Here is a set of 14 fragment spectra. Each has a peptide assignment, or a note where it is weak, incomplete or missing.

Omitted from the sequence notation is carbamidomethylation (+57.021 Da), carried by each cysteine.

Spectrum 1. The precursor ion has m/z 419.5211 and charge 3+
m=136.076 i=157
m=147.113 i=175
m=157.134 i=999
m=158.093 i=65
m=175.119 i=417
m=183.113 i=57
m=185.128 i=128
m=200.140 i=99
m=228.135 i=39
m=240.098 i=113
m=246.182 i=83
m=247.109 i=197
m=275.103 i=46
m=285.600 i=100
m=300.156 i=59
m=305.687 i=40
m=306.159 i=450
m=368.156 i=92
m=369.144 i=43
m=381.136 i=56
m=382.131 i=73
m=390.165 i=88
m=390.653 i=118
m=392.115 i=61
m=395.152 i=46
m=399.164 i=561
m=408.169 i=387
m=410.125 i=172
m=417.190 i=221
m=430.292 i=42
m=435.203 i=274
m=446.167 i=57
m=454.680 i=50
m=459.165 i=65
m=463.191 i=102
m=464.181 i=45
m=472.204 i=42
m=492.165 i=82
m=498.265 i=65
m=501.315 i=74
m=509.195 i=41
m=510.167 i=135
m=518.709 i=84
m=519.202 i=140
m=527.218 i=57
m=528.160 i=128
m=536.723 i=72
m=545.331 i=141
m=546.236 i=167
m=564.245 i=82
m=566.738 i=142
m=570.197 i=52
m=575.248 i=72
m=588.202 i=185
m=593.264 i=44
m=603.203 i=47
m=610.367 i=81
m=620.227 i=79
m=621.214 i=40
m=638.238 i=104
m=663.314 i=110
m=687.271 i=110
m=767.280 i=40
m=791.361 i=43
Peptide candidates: {"ALEQQVEEMR and an aluminium ion in place of three protons (+23.958 Da), position not fixed by the fragments": 0.90}
Ion assignments: a2 157.134, y1-17 158.093, y1 175.119, b2 185.128, internal QV-28 200.140, internal QV 228.135, y4-18^2 285.600, y2 306.159, internal QVE(+23.96) 381.136, y6-18^2 399.164, y6^2 408.169, y3-18 417.190, y3 435.203, y7-18^2 463.191, y7^2 472.204, internal QQVE(+23.96) 509.195, y8^2 536.723, y4-18 570.197, y4 588.202, y9^2 593.264, y5 687.271

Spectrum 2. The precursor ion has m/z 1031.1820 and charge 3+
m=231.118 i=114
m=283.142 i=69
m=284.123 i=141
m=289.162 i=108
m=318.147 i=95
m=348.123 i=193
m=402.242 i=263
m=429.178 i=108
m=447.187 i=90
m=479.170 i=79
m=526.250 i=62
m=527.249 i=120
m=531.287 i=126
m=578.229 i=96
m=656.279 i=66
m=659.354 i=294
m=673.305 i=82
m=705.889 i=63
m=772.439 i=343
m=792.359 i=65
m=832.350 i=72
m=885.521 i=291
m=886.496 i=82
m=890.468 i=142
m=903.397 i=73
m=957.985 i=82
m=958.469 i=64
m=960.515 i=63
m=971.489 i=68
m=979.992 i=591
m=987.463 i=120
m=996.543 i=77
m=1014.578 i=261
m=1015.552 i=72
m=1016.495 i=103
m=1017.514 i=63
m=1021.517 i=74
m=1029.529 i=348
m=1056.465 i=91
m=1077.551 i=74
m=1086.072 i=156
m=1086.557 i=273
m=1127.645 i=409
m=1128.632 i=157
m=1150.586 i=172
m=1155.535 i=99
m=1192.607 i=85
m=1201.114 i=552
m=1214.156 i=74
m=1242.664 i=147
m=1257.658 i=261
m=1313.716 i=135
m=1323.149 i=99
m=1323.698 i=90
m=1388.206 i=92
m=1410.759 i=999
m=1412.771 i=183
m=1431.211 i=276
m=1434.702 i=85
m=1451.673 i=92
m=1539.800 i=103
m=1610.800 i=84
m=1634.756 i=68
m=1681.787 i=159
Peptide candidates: {"VMSEMLTELVPTQAEPADLELLQELNR plus a sodium ion in place of a proton (+21.982 Da), site not determined": 0.90}
Ion assignments: b2 231.118, internal PAD 284.123, y2 289.162, b3 318.147, internal MSE 348.123, y3 402.242, b4-18 429.178, b4 447.187, internal PADLE 526.250, y4 531.287, b5 578.229, y5 659.354, b6-18 673.305, y12^2 705.889, y6 772.439, b7 792.359, y7 885.521, b8-18 903.397, y17-17^2 971.489, y17^2 979.992, y8-18 996.543, y8 1014.578, b9-18 1016.495, y18^2 1029.529, y19-17^2 1077.551, y19^2 1086.072, y9 1127.645, y20^2 1150.586, y21-17^2 1192.607, y21^2 1201.114, y10 1242.664, y22^2 1257.658, y11 1313.716, y12 1410.759, y25^2 1431.211, b15 1681.787

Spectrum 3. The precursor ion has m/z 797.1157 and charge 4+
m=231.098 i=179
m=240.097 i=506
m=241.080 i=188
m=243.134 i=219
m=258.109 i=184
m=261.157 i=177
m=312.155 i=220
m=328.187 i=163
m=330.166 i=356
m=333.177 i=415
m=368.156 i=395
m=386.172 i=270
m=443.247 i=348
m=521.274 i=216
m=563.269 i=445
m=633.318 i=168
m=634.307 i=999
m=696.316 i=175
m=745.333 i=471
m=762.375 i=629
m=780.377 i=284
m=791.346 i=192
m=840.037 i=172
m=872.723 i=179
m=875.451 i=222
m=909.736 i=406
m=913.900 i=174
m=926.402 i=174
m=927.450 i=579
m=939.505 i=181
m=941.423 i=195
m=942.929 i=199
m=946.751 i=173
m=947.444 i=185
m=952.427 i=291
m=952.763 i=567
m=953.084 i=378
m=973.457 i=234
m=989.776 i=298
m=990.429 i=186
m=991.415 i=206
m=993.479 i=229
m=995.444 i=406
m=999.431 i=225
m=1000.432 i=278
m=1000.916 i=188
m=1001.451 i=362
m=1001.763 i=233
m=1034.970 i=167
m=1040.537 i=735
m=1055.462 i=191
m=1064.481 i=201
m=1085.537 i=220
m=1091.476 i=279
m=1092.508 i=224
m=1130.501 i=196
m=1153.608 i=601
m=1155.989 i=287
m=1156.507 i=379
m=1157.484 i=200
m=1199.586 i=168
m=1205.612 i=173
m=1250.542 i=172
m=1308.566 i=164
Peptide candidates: {"ALEQQVEEMKTQLEELEDELQATEDAK with a calcium ion in place of two protons (+37.947 Da); the site is not settled": 0.40}
Ion assignments: y3 333.177, y5 563.269, y6 634.307, y7-17 745.333, y7 762.375, b7-18 780.377, y22^3 872.723, y8 875.451, b8 927.450, y17-18^2 991.415, y17^2 1000.432, y18-18^2 1055.462, y18^2 1064.481, b18^2 1091.476, b19^2 1155.989, y10 1157.484, y21-17^2 1250.542, y22^2 1308.566

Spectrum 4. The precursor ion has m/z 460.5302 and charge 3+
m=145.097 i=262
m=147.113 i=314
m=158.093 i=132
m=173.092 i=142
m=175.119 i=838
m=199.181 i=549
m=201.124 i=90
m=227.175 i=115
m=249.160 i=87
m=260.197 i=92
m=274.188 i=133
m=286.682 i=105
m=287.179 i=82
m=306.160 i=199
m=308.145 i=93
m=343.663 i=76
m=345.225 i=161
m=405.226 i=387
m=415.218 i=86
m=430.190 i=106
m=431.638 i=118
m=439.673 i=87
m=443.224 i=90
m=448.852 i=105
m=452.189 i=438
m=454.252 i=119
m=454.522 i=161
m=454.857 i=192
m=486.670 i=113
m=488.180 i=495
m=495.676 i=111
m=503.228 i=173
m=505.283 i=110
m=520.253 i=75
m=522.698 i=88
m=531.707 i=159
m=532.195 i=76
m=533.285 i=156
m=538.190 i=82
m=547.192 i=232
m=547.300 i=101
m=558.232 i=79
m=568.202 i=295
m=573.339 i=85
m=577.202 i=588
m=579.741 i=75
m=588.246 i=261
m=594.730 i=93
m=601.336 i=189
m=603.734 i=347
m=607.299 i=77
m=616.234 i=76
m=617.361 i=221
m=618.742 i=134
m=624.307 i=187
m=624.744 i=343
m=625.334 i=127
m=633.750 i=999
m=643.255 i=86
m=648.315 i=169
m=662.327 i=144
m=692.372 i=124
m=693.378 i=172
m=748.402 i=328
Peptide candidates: {"ILYSQCGDVMR and a potassium ion in place of a proton (+37.956 Da), position not fixed by the fragments": 0.90}
Ion assignments: y1-17 158.093, y1 175.119, a2 199.181, b2 227.175, y2 306.160, y3 405.226, precursor-18^3 454.522, precursor-17^3 454.857, y8-18^2 486.670, y8^2 495.676, y9-18^2 568.202, y9^2 577.202, y10-18^2 624.744, y10^2 633.750

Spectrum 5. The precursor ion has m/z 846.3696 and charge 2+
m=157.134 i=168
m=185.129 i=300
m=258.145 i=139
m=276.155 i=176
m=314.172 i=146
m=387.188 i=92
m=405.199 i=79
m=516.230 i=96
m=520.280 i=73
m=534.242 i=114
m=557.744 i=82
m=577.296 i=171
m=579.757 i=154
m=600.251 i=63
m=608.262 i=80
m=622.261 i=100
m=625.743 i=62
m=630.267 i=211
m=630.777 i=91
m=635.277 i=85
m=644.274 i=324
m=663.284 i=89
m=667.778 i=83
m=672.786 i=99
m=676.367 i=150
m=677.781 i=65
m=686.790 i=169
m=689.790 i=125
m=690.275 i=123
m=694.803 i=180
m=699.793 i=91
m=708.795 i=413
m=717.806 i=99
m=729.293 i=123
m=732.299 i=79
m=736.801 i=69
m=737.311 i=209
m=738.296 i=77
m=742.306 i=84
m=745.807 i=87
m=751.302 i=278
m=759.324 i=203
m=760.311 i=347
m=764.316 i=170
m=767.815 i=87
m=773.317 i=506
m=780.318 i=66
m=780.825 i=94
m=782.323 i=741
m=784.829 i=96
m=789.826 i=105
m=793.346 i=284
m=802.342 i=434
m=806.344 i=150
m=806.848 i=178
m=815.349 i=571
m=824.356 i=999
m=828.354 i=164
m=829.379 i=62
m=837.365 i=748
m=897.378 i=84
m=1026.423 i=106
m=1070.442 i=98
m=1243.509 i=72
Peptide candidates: none found

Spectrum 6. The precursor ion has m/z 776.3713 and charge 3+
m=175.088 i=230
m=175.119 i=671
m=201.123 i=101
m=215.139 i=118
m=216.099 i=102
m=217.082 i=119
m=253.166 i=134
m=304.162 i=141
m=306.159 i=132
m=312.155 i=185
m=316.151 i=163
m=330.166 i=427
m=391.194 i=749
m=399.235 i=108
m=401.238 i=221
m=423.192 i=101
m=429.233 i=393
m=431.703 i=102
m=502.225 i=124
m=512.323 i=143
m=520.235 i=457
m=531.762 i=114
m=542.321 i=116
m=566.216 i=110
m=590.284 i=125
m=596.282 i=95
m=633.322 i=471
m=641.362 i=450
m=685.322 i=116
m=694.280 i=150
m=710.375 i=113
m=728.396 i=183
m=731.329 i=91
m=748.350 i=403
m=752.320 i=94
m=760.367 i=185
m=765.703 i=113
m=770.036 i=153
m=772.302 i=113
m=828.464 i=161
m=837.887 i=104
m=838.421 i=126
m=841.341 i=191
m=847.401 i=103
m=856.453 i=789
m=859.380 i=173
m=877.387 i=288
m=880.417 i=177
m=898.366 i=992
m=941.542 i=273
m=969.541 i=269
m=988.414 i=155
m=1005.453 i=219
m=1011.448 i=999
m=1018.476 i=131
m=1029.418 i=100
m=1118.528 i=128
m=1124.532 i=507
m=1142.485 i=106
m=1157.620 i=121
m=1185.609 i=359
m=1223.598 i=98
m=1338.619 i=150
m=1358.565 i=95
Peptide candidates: {"IRELESQISELQEDLESER + an aluminium ion in place of three protons (+23.958 Da) (site open)": 0.90}
Ion assignments: y1 175.119, b2-17 253.166, y2 304.162, internal LES-18 312.155, internal LES 330.166, y3 391.194, b3 399.235, y4-18 502.225, b4 512.323, y4 520.235, y5 633.322, b5 641.362, b6-18 710.375, b6 728.396, y6-17 731.329, y6 748.350, b7 856.453, a8 941.542, b8 969.541, y8 1029.418, y9 1142.485, a10 1157.620, b10 1185.609, y11 1358.565

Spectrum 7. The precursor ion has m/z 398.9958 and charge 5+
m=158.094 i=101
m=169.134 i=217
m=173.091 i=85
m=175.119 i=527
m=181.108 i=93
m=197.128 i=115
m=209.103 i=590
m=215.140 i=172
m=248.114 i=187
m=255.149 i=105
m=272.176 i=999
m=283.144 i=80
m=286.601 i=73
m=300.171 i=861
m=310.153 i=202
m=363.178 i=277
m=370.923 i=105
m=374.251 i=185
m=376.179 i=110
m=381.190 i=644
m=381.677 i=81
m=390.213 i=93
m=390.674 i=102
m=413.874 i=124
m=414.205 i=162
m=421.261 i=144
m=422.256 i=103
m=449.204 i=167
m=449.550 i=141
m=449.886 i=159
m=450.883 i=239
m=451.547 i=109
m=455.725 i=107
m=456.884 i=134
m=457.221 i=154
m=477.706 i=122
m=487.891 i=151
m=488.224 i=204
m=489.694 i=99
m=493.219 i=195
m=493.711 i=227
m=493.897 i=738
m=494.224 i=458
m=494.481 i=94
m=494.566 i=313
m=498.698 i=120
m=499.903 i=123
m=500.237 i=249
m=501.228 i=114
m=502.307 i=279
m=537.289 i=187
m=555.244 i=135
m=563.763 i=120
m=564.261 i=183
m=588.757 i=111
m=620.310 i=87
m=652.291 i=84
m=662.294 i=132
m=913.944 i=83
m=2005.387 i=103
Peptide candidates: {"HATALEELSEQLEQAKR + a calcium ion in place of two protons (+37.947 Da) (site open)": 0.90}
Ion assignments: y1-17 158.094, y1 175.119, a2 181.108, b2 209.103, b3 310.153, b4-18 363.178, y3 374.251, y9^3 376.179, b4 381.190, y10^3 413.874, y10^3 M+1 414.205, y7^2 455.725, y11^3 456.884, y11^3 M+1 457.221, y12^3 499.903, y4 502.307, y9-17^2 555.244, y9^2 563.763, y10^2 620.310

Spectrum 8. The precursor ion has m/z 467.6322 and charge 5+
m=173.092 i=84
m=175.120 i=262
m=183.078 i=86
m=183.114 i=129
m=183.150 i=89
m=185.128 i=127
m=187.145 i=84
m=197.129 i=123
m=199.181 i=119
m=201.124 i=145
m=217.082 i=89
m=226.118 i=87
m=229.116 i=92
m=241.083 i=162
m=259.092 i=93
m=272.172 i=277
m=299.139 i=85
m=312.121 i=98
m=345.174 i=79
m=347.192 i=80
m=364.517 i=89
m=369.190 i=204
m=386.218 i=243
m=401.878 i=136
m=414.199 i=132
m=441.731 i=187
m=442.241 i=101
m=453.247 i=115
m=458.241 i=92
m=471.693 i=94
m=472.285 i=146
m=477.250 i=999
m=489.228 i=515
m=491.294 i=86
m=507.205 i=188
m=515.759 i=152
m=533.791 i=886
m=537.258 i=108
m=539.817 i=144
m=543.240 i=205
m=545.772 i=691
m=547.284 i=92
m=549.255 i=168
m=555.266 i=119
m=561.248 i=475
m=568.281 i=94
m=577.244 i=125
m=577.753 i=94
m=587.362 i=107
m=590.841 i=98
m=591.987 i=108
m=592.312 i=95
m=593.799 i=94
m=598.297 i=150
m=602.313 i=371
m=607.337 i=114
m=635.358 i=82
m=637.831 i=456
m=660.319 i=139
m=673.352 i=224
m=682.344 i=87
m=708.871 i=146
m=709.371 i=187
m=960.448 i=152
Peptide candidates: none found

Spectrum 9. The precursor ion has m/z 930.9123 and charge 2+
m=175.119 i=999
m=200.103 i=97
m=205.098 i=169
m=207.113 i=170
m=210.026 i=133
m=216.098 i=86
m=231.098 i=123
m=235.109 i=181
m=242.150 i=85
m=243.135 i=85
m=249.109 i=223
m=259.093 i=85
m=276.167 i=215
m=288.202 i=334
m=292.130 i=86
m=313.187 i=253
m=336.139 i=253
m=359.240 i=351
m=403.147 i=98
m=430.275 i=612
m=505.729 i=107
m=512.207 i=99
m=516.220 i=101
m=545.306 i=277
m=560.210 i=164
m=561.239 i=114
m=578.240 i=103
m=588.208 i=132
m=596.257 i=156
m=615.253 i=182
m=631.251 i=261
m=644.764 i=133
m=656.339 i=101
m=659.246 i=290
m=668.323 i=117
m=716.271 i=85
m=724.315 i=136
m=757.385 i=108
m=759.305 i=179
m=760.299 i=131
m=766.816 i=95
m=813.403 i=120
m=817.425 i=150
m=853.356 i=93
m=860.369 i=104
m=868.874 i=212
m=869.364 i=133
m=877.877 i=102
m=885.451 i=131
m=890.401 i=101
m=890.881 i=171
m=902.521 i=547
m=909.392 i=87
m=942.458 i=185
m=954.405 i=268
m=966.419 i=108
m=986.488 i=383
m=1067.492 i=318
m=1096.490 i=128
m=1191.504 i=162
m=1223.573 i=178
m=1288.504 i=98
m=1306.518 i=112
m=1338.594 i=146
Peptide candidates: {"FGMLDATDGPGTEDAALR plus an aluminium ion in place of three protons (+23.958 Da), site not determined": 0.90}
Ion assignments: y1 175.119, b2 205.098, y2 288.202, b3 336.139, y3 359.240, internal GTED 403.147, y4 430.275, y5 545.306, a5 560.210, b5 588.208, a6 631.251, y6-18 656.339, b6 659.246, y7-18 757.385, b7 760.299, y10 986.488

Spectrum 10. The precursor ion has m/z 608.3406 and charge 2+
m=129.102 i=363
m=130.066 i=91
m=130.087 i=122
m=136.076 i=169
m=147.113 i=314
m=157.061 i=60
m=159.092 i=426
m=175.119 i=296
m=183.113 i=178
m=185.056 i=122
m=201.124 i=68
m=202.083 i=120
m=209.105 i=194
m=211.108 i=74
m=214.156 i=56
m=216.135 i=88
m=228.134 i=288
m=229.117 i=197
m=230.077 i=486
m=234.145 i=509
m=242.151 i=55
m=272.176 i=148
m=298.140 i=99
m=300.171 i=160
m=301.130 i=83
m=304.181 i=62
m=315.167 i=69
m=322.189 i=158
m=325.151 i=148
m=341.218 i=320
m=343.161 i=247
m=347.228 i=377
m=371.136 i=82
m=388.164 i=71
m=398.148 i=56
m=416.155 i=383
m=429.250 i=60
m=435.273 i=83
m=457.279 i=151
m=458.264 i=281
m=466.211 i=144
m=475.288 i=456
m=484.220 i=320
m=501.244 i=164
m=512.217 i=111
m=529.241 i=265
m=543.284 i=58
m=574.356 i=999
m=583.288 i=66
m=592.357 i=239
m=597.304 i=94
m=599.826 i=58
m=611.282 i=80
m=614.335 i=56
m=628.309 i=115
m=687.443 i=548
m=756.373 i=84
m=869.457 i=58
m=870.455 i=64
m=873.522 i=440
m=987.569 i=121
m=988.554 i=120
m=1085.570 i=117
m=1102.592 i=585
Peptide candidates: {"INN(+0.98)WIVQLSK": 0.55, "IN(+0.98)NWIVQLSK": 0.40}
These differ only in where the modification sits.
Ion assignments, taking the likeliest candidate: y1-18 129.102, y1-17 130.087, y1 147.113, imm W 159.092, internal LS-18 183.113, internal LS 201.124, internal NN(+0.98)-28 202.083, b2-17 211.108, internal QL-28 214.156, y2-18 216.135, b2 228.134, internal NN(+0.98) 230.077, y2 234.145, internal QL 242.151, internal WI-28 272.176, internal WI 300.171, a3 315.167, b3-18 325.151, internal IVQ 341.218, b3 343.161, y3 347.228, internal NN(+0.98)W 416.155, y4-18 457.279, y4-17 458.264, y4 475.288, a4 501.244, b4-17 512.217, b4 529.241, y9-17^2 543.284, y5 574.356, precursor-17^2 599.826, y6 687.443, b7 869.457, b7 M+1 870.455, y7 873.522, y8 988.554, y9-17 1085.570, y9 1102.592

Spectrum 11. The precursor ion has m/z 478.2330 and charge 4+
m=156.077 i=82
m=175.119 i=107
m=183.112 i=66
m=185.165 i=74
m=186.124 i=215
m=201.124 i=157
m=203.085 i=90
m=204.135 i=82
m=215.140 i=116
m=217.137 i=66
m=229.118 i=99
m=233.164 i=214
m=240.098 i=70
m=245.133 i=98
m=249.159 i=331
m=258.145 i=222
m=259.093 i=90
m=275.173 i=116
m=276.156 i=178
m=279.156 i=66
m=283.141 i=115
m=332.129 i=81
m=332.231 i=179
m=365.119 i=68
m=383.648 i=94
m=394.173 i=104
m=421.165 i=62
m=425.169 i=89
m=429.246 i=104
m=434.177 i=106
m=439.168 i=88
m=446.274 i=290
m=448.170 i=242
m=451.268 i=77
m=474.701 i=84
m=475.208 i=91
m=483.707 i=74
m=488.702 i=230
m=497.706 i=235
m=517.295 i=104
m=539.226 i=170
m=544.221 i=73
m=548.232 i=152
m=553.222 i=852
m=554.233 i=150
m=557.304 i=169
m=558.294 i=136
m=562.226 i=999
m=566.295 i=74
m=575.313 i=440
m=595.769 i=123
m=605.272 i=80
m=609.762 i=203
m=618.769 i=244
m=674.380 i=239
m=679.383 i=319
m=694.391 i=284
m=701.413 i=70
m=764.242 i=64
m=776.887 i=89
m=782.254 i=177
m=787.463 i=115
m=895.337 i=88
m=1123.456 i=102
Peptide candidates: {"EEVGEEAIVELVENGKK with a calcium ion in place of two protons (+37.947 Da) (unlocalised)": 0.90}
Ion assignments: b2 259.093, y5-18^2 279.156, y3 332.231, y4-17 429.246, y4 446.274, b5 544.221, y5-18 557.304, y5-17 558.294, y5 575.313, y6 674.380, b7-18 764.242, y14^2 776.887, b7 782.254, y7 787.463, b8 895.337, b10 1123.456

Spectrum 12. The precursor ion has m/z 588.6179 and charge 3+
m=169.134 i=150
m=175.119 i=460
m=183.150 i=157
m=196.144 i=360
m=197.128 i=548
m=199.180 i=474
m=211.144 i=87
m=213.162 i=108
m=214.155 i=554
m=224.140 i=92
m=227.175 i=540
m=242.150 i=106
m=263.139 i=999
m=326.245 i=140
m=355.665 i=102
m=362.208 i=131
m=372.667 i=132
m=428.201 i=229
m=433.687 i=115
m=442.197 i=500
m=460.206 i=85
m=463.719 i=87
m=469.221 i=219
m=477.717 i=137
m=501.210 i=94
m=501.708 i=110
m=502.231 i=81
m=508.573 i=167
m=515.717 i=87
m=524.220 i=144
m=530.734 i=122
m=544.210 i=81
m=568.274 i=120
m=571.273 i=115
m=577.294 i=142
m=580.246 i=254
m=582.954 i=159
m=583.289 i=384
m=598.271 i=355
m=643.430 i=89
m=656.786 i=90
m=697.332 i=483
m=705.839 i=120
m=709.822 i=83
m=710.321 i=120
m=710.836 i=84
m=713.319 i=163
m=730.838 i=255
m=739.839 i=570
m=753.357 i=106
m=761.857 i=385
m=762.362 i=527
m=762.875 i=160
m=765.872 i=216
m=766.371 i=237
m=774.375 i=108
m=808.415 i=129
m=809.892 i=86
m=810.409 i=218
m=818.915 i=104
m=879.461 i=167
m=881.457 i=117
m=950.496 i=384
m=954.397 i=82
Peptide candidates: {"QLPIYTEAIVEMYR and a calcium ion in place of two protons (+37.947 Da), position not fixed by the fragments": 0.90}
Ion assignments: y1 175.119, a2 214.155, b2-18 224.140, b2 242.150, y3 469.221, y8-18^2 515.717, y4-18 580.246, y4 598.271, y10^2 656.786, y5 697.332, y11^2 713.319, y12^2 761.857, y12^2 M+1 762.362, y13-17^2 809.892, y6 810.409, y7 881.457

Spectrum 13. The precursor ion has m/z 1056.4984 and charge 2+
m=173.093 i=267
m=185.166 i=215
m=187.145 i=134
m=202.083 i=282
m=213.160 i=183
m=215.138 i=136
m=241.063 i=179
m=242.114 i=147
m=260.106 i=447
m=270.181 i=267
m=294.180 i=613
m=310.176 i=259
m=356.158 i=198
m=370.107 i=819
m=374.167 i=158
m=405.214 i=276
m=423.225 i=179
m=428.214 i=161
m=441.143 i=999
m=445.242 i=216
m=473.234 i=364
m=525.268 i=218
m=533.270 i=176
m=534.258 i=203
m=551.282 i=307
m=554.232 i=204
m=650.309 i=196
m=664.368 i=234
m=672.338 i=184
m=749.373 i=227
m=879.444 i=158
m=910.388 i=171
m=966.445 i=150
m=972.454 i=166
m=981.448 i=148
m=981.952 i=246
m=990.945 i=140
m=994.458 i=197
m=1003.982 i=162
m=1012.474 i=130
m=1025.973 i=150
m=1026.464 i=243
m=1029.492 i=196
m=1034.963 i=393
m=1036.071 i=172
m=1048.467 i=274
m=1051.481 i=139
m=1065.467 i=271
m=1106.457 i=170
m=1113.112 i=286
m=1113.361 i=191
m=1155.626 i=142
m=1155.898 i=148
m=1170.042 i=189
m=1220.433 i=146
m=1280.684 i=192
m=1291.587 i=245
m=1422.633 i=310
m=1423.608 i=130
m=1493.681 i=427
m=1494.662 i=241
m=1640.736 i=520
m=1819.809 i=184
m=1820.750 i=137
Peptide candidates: {"IVGLDQVTGMTETAFGSAYK + an aluminium ion in place of three protons (+23.958 Da) (site open)": 0.40}
Ion assignments: a2 185.166, b2 213.160, b3 270.181, y2 310.176, y5 525.268, b6 650.309, y6 672.338, b7 749.373, y19-18^2 990.945

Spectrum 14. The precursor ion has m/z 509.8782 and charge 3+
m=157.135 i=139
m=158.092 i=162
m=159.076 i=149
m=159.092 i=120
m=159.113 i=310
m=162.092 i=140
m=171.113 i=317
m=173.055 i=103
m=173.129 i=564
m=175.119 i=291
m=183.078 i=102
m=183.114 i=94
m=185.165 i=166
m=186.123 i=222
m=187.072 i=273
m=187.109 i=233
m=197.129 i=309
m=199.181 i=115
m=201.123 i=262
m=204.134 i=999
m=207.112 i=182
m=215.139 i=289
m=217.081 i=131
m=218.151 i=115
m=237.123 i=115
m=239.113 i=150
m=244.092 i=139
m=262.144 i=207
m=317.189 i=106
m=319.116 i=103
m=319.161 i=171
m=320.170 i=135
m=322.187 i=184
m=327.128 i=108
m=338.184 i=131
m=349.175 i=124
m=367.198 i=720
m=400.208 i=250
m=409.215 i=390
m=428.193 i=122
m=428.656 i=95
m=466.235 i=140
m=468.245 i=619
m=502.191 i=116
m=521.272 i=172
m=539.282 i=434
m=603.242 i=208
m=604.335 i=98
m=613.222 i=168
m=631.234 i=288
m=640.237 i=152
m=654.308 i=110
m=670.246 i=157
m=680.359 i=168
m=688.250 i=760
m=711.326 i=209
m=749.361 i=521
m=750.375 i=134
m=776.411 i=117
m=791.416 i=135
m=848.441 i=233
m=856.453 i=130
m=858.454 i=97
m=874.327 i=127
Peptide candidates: {"FSVSGEGEGDATYGK with an aluminium ion in place of three protons (+23.958 Da); the site is not settled": 0.90}
Ion assignments: y2-18 186.123, y2-17 187.109, y2 204.134, a2 207.112, internal GEG 244.092, y3 367.198, y4 468.245, y5-18 521.272, y5 539.282, b6-18 613.222, b6 631.234, y6 654.308, b7-18 670.246, b7 688.250, y7 711.326

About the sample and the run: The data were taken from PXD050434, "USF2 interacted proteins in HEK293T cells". In terms of species, the sample is from Homo sapiens. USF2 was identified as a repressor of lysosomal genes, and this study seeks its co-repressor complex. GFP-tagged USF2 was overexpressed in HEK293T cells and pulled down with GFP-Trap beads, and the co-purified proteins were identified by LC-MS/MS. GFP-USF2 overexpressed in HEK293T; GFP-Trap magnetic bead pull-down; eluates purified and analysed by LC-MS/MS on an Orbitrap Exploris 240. Recorded for this sample: strain: HEK293T; material: cells; genotype: overexpression of GFP-USF2; treatment: GFP-Trap pull-down (bait GFP-USF2); extract: GFP-Trap eluate. Enzymatic digestion was performed using trypsin. Recorded with HCD fragmentation (instrument: Orbitrap Exploris 240).